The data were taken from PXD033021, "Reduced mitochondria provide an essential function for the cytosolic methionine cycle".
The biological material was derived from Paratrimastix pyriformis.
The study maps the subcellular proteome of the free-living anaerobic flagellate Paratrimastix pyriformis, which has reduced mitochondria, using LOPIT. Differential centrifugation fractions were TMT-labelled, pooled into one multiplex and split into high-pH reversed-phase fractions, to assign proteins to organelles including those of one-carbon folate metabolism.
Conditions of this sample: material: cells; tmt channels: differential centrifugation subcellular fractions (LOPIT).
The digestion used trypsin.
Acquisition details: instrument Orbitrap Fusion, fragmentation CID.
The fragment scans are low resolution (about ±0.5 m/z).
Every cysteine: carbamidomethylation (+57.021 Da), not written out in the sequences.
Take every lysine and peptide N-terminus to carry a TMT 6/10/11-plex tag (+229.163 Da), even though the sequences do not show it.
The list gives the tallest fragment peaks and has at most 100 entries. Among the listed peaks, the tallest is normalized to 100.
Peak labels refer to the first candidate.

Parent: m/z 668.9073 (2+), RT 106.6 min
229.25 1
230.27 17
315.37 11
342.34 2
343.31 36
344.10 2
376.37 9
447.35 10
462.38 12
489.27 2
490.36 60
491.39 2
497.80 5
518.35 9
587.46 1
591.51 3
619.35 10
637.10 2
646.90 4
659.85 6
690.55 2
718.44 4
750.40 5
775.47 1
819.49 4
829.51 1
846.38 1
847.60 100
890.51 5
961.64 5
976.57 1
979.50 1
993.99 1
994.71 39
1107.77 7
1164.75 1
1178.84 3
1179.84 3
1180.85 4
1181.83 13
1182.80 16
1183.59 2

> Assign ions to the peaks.
315.37	a1
343.31	b1
376.37	y1
462.38	a2
490.36	b2
491.39	b2 M+1
497.80	y6(2+)
619.35	y3-NH3
659.85	precursor-H2O(2+)
750.40	y4
847.60	y5
961.64	b6
994.71	y6

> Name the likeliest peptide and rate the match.
#1 LM[Oxidation]PNLFK, 90%